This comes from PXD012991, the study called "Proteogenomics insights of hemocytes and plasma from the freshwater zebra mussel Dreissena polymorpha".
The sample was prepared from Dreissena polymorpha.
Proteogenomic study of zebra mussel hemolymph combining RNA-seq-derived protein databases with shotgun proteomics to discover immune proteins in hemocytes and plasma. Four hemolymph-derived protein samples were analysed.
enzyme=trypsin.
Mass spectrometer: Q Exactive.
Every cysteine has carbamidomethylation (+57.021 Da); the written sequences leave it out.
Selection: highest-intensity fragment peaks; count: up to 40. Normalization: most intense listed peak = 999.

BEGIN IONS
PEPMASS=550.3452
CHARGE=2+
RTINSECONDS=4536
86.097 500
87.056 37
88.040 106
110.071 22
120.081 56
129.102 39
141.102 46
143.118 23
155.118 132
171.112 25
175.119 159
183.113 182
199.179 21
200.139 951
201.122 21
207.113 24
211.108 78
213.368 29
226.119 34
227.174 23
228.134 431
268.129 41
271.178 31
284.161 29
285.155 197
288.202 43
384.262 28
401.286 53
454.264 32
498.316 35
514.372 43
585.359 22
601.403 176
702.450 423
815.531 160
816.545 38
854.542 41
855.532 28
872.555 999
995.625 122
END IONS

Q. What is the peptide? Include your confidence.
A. NLGLTSILIR
Est. probability: 99%

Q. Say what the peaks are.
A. 872.555 = y8, 200.139 = a2, 86.097 = imm L/I, 228.134 = b2, 702.450 = y6, 285.155 = b3, 183.113 = internal SI-H2O, 601.403 = y5, 815.531 = y7, 175.119 = y1, 211.108 = b2-NH3, 401.286 = y3, 514.372 = y4, 288.202 = y2, 268.129 = b3-NH3, 854.542 = y8-H2O, 87.056 = a1, 271.178 = y2-NH3, 384.262 = y3-NH3, 855.532 = y8-NH3, 171.112 = internal LG, 227.174 = internal IL, 143.118 = internal LG-CO, 199.179 = internal IL-CO, 201.122 = internal SI

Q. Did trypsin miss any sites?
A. No site was missed.

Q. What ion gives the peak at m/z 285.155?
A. The peak at m/z 285.155 belongs to b3, i.e. the first 3 residues (NLG), charge 1+.

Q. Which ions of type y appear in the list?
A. y1, y2, y3, y4, y5, y6, y7 and y8.

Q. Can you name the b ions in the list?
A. b2 and b3.